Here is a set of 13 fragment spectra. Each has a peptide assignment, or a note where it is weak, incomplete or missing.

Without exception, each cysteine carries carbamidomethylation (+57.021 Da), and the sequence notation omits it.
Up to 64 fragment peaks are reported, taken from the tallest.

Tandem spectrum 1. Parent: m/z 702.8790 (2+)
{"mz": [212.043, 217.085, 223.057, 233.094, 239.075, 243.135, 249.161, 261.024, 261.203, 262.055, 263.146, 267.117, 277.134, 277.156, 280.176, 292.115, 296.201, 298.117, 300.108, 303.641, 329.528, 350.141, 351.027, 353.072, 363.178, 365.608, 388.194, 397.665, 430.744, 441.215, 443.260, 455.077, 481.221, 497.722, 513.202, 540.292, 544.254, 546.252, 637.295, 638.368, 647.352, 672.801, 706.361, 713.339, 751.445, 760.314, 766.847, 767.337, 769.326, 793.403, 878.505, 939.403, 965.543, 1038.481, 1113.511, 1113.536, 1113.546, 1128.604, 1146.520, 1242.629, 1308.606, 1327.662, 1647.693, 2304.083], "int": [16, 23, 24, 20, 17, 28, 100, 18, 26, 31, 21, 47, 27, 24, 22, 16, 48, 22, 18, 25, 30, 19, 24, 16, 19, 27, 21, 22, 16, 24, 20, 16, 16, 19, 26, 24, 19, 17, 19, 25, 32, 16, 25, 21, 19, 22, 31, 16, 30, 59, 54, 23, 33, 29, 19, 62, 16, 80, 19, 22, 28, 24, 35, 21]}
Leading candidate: YIYSQLYVLSR - 90%
Calculated mass: 1403.7449 Da
Cleavages seen: 3 of 10
Protein match: Protein CBP3, mitochondrial (CBP3, P21560)
Location: 265-275
Measured neutral mass: 1403.743 Da
Residues whose order the peaks leave open: Y1-I2, Q5-R11
Assigned peaks: {"a2": 249.161, "b2": 277.156, "b5-H2O": 637.295, "y7": 878.505, "y8": 965.543, "y9": 1128.604}

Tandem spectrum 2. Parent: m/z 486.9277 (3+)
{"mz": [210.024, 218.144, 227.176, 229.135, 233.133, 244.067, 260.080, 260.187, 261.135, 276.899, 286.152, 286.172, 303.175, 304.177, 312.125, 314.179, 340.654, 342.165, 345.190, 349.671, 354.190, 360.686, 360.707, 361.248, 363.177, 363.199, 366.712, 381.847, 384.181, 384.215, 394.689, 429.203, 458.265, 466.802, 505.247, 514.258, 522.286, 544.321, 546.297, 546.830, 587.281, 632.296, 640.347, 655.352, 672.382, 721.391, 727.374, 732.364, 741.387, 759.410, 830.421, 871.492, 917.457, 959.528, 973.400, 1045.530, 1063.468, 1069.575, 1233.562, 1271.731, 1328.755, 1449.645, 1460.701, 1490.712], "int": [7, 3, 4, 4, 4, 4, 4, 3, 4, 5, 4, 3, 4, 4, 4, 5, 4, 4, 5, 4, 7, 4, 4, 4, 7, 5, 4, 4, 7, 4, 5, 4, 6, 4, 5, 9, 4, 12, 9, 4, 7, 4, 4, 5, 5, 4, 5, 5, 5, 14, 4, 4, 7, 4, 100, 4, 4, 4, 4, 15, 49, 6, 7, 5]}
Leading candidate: QSNVASISQQLQR - 90%
Calculated mass: 1457.7587 Da
Cleavages seen: 7 of 12
Protein match: Tyrosine--tRNA ligase, mitochondrial (MSY1, P48527)
Location: 150-162
Measured neutral mass: 1457.761 Da
Residues whose order the peaks leave open: Q1-V4, Q10-L11, Q12-R13
Assigned peaks: {"y2-NH3": 286.152, "y2": 303.175, "b3-H2O": 312.125, "b4": 429.203, "y4": 544.321, "b6": 587.281, "y5-NH3": 655.352, "y5": 672.382, "y6-H2O": 741.387, "y6": 759.410, "y8": 959.528}

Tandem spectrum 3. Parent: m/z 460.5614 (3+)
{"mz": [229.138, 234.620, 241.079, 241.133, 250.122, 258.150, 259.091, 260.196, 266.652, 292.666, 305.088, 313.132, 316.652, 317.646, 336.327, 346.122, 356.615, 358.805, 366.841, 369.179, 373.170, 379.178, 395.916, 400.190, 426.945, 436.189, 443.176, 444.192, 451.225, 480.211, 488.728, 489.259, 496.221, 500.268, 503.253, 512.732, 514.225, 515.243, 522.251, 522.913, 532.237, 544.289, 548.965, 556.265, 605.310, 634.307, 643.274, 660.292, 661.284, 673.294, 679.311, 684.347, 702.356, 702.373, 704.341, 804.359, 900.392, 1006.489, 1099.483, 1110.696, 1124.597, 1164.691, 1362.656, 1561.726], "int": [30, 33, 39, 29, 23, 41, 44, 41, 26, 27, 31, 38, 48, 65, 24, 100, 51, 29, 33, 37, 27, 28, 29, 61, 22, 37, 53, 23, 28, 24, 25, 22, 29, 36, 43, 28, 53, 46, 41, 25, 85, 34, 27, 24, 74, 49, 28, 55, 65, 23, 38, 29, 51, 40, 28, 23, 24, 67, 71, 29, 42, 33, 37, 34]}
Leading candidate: QEKYEPSEEIK - 90%
Calculated mass: 1378.6616 Da
Cleavages seen: 4 of 10
Protein match: ATP-dependent RNA helicase MSS116, mitochondrial (MSS116, P15424)
Location: 502-512
Measured neutral mass: 1378.662 Da
Residues whose order the peaks leave open: Q1-E5, S7-E8, I10-K11
Assigned peaks: {"b2-NH3": 241.079, "y2": 260.196, "internal SEE": 346.122, "b3-NH3": 369.179, "b6-H2O++": 379.178, "internal EPSE": 443.176, "y8-H2O++": 488.728, "b8++": 496.221, "y4-H2O": 500.268, "b4-NH3": 532.237, "internal PSEEI": 556.265, "y5": 605.310, "b5-H2O": 660.292, "b5-NH3": 661.284, "y6-H2O": 684.347, "y6": 702.373}

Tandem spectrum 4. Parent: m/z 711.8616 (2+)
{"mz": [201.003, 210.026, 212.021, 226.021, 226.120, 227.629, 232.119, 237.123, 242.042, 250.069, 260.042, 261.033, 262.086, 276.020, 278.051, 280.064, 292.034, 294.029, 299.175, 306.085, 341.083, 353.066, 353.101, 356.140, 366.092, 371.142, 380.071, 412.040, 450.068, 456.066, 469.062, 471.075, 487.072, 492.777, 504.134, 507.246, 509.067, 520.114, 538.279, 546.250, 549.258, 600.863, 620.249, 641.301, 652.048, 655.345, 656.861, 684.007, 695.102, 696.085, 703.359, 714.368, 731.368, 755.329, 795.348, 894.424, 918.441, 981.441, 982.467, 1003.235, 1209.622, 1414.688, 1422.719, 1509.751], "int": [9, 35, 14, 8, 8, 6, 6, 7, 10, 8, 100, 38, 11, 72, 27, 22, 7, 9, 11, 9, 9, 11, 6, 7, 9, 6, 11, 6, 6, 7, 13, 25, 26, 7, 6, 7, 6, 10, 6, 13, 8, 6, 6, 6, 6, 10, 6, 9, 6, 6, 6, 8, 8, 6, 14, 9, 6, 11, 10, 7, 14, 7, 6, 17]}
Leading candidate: LSLQSVVM[+15.9949]GSEEK - 90%
Calculated mass: 1421.7072 Da
Cleavages seen: 4 of 12
Protein match: Small ribosomal subunit protein mS46 (RSM28, Q03430)
Location: 331-343
Measured neutral mass: 1421.709 Da
Residues whose order the peaks leave open: L1-Q4, V7-M8, G9-K13
Assigned peaks: {"y10-H2O++": 546.250, "y5": 549.258, "prec-NH3++": 703.359, "y7": 795.348, "y8": 894.424, "y9": 981.441, "prec": 1422.719}

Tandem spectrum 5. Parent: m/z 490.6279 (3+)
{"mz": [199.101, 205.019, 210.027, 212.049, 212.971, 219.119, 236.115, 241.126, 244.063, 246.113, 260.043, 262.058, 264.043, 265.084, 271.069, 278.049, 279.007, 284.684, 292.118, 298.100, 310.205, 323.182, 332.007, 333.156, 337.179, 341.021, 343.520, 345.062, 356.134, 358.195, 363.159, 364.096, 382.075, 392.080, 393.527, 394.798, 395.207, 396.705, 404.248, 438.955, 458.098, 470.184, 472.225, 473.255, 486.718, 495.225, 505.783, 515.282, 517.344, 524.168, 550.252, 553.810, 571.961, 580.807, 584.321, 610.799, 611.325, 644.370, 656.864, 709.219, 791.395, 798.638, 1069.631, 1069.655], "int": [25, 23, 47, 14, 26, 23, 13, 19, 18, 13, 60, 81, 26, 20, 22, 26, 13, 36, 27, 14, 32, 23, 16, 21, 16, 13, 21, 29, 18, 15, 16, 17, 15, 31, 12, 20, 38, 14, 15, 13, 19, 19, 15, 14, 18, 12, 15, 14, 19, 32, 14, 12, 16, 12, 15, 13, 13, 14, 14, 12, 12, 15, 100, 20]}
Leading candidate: SLTVPDLNLLTRK - 60%
Measured neutral mass: 1468.862 Da
Assigned peaks: {"y4": 517.344, "y9": 1069.631}

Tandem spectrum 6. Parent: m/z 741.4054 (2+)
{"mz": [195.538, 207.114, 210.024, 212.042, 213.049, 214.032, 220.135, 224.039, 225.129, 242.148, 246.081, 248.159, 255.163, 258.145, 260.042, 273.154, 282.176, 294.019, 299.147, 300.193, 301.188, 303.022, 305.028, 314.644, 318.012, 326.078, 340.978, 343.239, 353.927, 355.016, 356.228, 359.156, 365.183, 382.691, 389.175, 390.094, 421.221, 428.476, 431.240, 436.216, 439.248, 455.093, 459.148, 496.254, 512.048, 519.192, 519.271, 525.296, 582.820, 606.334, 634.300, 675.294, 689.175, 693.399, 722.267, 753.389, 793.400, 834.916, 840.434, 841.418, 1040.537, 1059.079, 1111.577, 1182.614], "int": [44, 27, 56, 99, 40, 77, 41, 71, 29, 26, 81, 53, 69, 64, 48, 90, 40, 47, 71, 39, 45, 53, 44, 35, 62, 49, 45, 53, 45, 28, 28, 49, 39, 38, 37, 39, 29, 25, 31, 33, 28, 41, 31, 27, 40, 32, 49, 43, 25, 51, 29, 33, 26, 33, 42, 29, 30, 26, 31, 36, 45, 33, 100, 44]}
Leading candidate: LSVAATVSFSQLMK - 90%
Calculated mass: 1480.7960 Da
Cleavages seen: 6 of 13
Protein match: Altered inheritance of mitochondria protein 6 (AIM6, Q07716)
Location: 299-312
Measured neutral mass: 1480.796 Da
Residues whose order the peaks leave open: L1-V3, T6-V7, S10-K14
Assigned peaks: {"b3-H2O": 282.176, "b3": 300.193, "b6-H2O": 525.296, "y5": 606.334, "y6": 753.389, "y7": 840.434, "y9": 1040.537, "y10": 1111.577, "y11": 1182.614}

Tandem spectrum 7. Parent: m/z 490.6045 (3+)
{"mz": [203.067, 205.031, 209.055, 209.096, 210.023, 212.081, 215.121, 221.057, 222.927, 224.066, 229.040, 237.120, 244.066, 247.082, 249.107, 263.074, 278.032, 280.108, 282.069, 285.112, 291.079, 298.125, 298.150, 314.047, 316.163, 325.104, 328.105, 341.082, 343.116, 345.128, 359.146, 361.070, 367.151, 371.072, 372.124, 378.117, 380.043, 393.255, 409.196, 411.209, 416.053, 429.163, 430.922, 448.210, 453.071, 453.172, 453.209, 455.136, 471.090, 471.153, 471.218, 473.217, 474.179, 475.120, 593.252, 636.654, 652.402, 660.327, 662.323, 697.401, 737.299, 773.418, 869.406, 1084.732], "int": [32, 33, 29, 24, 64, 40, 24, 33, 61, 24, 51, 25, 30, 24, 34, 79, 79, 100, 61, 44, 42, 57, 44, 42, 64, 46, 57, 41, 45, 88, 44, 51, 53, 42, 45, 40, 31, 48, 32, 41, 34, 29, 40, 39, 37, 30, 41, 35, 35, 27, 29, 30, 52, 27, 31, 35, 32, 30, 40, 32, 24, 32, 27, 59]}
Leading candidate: LNVQEIIEDLQR - 60%
Measured neutral mass: 1468.792 Da
Assigned peaks: {"y5": 660.327, "b6": 697.401, "y6": 773.418}

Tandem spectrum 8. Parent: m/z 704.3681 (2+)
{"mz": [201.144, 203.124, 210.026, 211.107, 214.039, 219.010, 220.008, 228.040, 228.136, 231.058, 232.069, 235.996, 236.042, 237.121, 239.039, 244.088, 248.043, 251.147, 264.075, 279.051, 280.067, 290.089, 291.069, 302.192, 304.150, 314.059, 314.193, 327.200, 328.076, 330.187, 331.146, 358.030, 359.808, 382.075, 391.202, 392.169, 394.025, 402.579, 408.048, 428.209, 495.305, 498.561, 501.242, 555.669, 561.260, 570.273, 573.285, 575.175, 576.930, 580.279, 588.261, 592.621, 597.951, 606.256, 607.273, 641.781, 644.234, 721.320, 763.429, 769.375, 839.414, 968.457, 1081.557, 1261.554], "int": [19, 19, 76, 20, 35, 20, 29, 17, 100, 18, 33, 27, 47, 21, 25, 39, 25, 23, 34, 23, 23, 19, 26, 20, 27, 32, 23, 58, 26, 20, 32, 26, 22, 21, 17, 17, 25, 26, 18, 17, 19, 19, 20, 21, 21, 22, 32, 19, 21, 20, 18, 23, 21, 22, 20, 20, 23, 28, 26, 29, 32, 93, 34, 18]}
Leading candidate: LNVIEACFNLSK - 90%
Calculated mass: 1406.7228 Da
Cleavages seen: 4 of 11
Protein match: Small ribosomal subunit protein mS47 (EHD3, P28817)
Location: 282-293
Measured neutral mass: 1406.722 Da
Residues whose order the peaks leave open: L1-N2, A6-K12
Assigned peaks: {"b2-NH3": 211.107, "b2": 228.136, "b3": 327.200, "y7": 839.414, "y8": 968.457}

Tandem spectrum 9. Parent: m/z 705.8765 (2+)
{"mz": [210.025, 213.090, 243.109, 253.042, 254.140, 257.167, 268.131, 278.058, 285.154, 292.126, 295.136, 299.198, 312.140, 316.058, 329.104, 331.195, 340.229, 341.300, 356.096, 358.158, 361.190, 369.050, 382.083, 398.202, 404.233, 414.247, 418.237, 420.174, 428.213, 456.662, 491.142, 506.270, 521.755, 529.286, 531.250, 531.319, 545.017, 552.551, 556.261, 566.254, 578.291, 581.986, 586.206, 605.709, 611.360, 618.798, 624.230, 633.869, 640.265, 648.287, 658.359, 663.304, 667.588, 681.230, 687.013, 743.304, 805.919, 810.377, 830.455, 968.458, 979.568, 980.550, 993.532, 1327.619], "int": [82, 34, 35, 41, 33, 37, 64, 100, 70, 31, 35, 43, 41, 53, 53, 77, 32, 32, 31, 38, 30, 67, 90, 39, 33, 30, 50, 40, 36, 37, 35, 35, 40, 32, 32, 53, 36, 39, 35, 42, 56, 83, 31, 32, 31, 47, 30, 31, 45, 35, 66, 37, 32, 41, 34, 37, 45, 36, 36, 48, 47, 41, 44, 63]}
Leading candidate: NAVFGMFLLSPSK - 90%
Calculated mass: 1409.7377 Da
Cleavages seen: 4 of 12
Protein match: Membrane-anchored lipid-binding protein SIP3 (SIP3, P38717)
Location: 339-351
Measured neutral mass: 1409.738 Da
Residues whose order the peaks leave open: N1-V3, F4-L8, P11-K13
Assigned peaks: {"a3": 257.167, "b3-NH3": 268.131, "b3": 285.154, "y3": 331.195, "y4": 418.237, "y5": 531.319, "b9": 993.532}

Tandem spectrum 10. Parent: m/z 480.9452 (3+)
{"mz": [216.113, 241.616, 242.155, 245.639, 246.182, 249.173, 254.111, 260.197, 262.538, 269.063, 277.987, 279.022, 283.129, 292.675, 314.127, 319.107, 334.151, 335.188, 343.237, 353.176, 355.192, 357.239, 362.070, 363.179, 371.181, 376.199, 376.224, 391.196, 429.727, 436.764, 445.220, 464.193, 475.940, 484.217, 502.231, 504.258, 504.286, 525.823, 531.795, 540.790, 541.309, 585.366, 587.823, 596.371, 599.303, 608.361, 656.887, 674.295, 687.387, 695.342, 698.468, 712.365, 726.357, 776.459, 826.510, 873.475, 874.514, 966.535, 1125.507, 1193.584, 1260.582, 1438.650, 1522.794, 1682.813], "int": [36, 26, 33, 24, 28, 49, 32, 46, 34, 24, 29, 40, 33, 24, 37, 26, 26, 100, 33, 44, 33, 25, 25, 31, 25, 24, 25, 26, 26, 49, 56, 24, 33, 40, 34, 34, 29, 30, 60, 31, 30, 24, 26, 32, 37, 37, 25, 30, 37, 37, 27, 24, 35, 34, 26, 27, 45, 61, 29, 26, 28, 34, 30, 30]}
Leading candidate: QPFELQIKNPVK - 99%
Calculated mass: 1439.8136 Da
Cleavages seen: 8 of 11
Protein match: Asparagine--tRNA ligase, mitochondrial (SLM5, P25345)
Location: 102-113
Measured neutral mass: 1439.814 Da
Residues whose order the peaks leave open: F3-E4, K8-N9, V11-K12
Assigned peaks: {"y2": 246.182, "y3": 343.237, "b4-H2O": 484.217, "b4": 502.231, "y9-H2O++": 525.823, "b9-H2O++": 540.790, "y5": 585.366, "y10++": 608.361, "y11++": 656.887, "y6": 698.468, "b6-NH3": 726.357, "y7": 826.510, "b8-H2O": 966.535}

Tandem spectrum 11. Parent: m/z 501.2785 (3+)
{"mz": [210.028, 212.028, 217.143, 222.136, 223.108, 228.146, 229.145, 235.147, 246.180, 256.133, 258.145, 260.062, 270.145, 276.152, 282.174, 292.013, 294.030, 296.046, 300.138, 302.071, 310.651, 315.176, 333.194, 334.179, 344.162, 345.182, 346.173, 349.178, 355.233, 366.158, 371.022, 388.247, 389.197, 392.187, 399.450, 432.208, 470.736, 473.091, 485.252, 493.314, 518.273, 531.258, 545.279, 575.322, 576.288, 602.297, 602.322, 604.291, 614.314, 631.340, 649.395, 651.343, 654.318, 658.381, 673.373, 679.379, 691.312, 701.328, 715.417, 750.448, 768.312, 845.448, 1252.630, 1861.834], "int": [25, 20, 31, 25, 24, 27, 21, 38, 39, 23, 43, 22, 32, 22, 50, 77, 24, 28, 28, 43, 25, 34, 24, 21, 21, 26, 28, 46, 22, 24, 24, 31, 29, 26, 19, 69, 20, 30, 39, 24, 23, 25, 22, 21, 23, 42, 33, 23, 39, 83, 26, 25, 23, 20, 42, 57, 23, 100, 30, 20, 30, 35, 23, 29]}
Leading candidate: SSSVAIINVQDLQK - 60%
Measured neutral mass: 1500.814 Da
Assigned peaks: {"y2-NH3": 258.145, "b5": 432.208, "y5-NH3": 614.314, "y5": 631.340, "b7": 658.381}

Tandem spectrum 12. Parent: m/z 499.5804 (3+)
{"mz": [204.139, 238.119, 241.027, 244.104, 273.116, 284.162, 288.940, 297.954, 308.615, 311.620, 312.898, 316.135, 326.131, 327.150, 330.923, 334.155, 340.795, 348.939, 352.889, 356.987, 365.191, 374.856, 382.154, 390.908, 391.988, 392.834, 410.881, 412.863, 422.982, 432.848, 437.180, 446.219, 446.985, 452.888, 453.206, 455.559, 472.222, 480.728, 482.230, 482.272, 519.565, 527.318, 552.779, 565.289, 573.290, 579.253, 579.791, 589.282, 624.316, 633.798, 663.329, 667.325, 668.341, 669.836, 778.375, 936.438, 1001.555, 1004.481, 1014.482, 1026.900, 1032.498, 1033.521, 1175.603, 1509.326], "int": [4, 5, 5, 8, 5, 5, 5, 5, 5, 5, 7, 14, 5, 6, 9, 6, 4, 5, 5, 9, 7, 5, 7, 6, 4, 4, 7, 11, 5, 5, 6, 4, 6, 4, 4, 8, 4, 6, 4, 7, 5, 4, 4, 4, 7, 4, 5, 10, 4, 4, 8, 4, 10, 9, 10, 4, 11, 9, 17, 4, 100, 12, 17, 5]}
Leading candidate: YSTLPSANSKDEGK - 90%
Calculated mass: 1495.7155 Da
Cleavages seen: 4 of 13
Protein match: Copper transport protein CTR1 (CTR1, P49573)
Location: 191-204
Measured neutral mass: 1495.719 Da
Residues whose order the peaks leave open: S2-T3, P5-N8, S9-K14
Assigned peaks: {"y11++": 573.290, "y6": 663.329, "y13++": 667.325, "y10-H2O": 1014.482, "y10": 1032.498}

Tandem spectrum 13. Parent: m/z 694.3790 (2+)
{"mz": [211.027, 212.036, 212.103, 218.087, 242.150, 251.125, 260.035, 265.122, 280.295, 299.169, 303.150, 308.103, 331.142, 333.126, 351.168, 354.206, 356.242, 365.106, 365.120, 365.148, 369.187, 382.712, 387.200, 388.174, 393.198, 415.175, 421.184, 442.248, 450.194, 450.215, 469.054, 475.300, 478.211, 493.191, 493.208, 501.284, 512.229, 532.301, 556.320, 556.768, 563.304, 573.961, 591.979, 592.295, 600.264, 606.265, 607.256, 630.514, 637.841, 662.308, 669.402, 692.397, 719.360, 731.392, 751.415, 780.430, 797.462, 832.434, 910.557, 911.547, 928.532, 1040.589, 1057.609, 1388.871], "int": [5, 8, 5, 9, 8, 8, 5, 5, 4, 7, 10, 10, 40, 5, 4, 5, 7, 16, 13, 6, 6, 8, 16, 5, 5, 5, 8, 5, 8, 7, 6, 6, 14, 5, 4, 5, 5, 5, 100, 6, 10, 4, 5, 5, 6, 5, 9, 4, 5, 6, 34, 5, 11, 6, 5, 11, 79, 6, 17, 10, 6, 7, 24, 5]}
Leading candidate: IGCFIQIPNLGR - 99%
Calculated mass: 1386.7442 Da
Cleavages seen: 6 of 11
Protein match: Nuclear fusion protein BIK1 (BIK1, P11709)
Location: 8-19
Measured neutral mass: 1386.743 Da
Residues whose order the peaks leave open: G2-C3, P8-R12
Assigned peaks: {"internal PN": 212.103, "internal IQ": 242.150, "a3": 303.150, "internal CF": 308.103, "b3": 331.142, "y4-NH3": 442.248, "a4": 450.215, "b4": 478.211, "y5": 556.320, "y11++": 637.841, "y6": 669.402, "b6": 719.360, "y7-NH3": 780.430, "y7": 797.462, "b7": 832.434, "y8": 910.557, "y9-NH3": 1040.589, "y9": 1057.609}

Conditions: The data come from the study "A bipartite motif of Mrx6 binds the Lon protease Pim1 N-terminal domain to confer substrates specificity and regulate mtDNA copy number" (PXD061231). The sample derives from Saccharomyces cerevisiae. Protein cleavage by trypsin. The experiment used impact II as its mass spectrometer. Peaks come from MaxQuant's processed lists, in which most multiply charged fragments are given as 1+.